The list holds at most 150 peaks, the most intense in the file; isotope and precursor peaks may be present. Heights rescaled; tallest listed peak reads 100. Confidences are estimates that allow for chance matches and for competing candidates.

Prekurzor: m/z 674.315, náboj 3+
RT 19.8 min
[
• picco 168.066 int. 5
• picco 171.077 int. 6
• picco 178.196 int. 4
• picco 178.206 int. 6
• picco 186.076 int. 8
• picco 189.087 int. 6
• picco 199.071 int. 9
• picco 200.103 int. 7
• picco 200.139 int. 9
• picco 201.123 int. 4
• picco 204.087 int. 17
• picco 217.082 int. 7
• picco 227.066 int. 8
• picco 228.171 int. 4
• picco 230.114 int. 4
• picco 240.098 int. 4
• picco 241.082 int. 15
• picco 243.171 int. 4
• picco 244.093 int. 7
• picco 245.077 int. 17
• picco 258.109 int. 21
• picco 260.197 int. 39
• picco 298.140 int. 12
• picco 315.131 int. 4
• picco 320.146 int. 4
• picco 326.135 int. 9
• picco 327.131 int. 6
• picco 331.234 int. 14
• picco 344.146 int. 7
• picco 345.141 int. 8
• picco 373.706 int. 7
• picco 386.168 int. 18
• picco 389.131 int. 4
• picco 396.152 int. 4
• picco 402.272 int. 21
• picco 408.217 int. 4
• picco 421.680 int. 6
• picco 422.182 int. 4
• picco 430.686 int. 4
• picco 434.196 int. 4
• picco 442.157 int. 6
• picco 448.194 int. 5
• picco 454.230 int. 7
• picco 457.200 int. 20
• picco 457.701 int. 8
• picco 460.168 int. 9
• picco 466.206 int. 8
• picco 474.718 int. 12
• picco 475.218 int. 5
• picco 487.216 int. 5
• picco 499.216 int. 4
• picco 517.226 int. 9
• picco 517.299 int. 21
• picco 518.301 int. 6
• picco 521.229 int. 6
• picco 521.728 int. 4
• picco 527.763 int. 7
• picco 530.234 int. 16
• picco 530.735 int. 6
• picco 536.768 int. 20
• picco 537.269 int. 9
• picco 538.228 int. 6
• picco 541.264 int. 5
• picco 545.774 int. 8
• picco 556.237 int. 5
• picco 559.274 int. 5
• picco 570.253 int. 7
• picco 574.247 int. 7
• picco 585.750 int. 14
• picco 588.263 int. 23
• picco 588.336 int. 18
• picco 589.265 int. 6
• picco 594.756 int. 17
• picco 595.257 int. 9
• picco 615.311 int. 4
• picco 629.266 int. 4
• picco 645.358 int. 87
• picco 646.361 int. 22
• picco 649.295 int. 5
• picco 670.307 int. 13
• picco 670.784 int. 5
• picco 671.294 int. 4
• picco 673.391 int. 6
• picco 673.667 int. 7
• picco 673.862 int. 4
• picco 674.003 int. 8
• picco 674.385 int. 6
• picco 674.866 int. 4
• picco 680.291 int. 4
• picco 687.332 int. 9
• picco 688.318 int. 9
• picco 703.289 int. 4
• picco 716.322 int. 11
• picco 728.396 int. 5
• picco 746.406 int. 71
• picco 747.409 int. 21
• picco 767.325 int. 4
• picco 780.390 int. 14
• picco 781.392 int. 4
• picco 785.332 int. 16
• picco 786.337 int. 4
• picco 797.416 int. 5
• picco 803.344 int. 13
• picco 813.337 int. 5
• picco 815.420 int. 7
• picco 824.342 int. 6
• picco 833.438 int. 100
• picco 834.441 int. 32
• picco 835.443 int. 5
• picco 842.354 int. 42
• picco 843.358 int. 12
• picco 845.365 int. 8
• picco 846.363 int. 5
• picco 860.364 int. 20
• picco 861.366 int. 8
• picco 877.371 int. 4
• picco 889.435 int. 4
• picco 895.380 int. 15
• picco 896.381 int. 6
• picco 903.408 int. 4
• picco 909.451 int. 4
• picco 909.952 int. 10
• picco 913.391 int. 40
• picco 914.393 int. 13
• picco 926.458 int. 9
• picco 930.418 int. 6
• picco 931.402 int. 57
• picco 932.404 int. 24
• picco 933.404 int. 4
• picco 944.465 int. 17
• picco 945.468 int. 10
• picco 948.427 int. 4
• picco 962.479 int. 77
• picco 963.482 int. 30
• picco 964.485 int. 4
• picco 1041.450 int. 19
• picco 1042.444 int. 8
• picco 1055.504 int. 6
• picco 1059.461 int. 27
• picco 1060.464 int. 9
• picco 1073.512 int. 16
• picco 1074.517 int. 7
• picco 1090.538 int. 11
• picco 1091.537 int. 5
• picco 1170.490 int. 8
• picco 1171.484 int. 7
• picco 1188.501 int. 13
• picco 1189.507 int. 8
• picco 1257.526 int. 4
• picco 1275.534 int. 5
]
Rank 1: EDVKSEDGAQESTGADAAKI, 0.99
Modified residues: none
Formula: C81H133N23O37
Theoretical neutral mass: 2019.9233 Da
Backbone bonds with an ion: 16 of 19
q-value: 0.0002
Species: Physcomitrium patens
Measured neutral mass: 2019.923 Da
Fragment annotation:
- internal ST-H2O, 171.077
- internal ST, 189.087
- internal AQ, 200.103
- internal AK, 200.139
- a2, 217.082
- b2-H2O, 227.066
- internal VK, 228.171
- internal TGA, 230.114
- internal QE-H2O, 240.098
- y2-NH3, 243.171
- internal DGA, 244.093
- b2, 245.077
- internal QE, 258.109
- y2, 260.197
- internal GADA, 315.131
- b3-H2O, 326.135
- internal QES-H2O, 327.131
- y3, 331.234
- b3, 344.146
- internal QES, 345.141
- y8 2+, 373.706
- internal GAQE, 386.168
- internal SEDG, 389.131
- y4, 402.272
- y9-H2O 2+, 408.217
- b8-H2O 2+, 421.680
- b8-H2O 2+ isotope, 422.182
- b8 2+, 430.686
- b4-H2O, 454.230
- b9-H2O 2+, 457.200
- b9-H2O 2+ isotope, 457.701
- b9 2+, 466.206
- y5, 517.299
- y5 isotope, 518.301
- b10-H2O 2+, 521.229
- b10-H2O 2+ isotope, 521.728
- b10 2+, 530.234
- b10 2+ isotope, 530.735
- y11-H2O 2+, 536.768
- y11-H2O 2+ isotope, 537.269
- b5-H2O, 541.264
- y11 2+, 545.774
- b5, 559.274
- b11-H2O 2+, 585.750
- y6, 588.336
- b11 2+, 594.756
- b11 2+ isotope, 595.257
- b12-H2O 2+, 629.266
- y7, 645.358
- y7 isotope, 646.361
- b6-H2O, 670.307
- b6-NH3, 671.294
- b6, 688.318
- y8-H2O, 728.396
- y8, 746.406
- y8 isotope, 747.409
- b7-H2O, 785.332
- b7-H2O isotope, 786.337
- b7, 803.344
- y9-H2O, 815.420
- y9, 833.438
- y9 isotope, 834.441
- y9 2nd isotope, 835.443
- b8-H2O, 842.354
- b8-H2O isotope, 843.358
- b8, 860.364
- b8 isotope, 861.366
- a9, 903.408
- b9-H2O, 913.391
- b9-H2O isotope, 914.393
- b9, 931.402
- b9 isotope, 932.404
- b9 2nd isotope, 933.404
- y10-H2O, 944.465
- y10-H2O isotope, 945.468
- y10, 962.479
- y10 isotope, 963.482
- y10 2nd isotope, 964.485
- b10-H2O, 1041.450
- b10, 1059.461
- b10 isotope, 1060.464
- y11-NH3, 1073.512
- y11-NH3 isotope, 1074.517
- y11, 1090.538
- y11 isotope, 1091.537
- b11-H2O, 1170.490
- b11-H2O isotope, 1171.484
- b11, 1188.501
- b11 isotope, 1189.507
- b12-H2O, 1257.526
- b12, 1275.534

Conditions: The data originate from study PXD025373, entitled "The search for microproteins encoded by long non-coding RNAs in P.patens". Species: Physcomitrium patens. Experimental condition: material: gametophore; extract: endogenous peptides. Digestion enzyme: none used. Fragment spectra were generated by HCD and measured on Q Exactive HF.